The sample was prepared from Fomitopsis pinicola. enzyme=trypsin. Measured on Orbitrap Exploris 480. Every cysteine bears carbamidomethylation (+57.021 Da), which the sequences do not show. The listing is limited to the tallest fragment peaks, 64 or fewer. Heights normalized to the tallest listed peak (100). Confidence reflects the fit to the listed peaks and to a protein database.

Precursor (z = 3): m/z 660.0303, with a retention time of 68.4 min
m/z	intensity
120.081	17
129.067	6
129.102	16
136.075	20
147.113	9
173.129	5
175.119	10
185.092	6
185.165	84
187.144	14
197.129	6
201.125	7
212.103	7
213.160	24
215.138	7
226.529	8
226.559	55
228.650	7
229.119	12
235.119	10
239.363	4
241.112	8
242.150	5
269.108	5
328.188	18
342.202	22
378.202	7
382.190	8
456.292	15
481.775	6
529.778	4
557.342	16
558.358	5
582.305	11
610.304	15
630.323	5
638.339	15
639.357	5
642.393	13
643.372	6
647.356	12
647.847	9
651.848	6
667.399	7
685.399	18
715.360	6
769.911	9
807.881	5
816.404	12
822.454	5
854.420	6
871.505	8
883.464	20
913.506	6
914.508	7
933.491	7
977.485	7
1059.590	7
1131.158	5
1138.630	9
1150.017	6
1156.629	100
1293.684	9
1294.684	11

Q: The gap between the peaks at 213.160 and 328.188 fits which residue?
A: A residue mass of 115.027, that of aspartate (D), matches the observed gap of 115.028.

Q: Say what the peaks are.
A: 175.119 [y1 +R], 456.292 [y4 +PAL], 228.650 [y4(2+)], 557.342 [y5 +T], 871.505 [y8 +SVQ], 1059.590 [y10 +ST], 1156.629 [y11 +P], 883.464 [y16(2+)], 213.160 [b2 +LV], 328.188 [b3 +D], 685.399 [b6 +LLM], 822.454 [b7 +H], 1293.684 [b12], 647.356 [b12(2+)], 667.399 [y6-H2O], 1138.630 [y11-H2O], 638.339 [b12-H2O(2+)], 185.165 [a2], 185.092 [internal PS], 201.125 [internal DL-CO], 229.119 [internal DL], 235.119 [internal HP], 241.112 [internal MH-CO], 269.108 [internal MH], 342.202 [internal DLL], 382.190 [internal LMH], 1294.684 [b12 M+1]

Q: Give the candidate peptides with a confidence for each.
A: LVDLLMHPSTSVQTPALR (prob. 99%)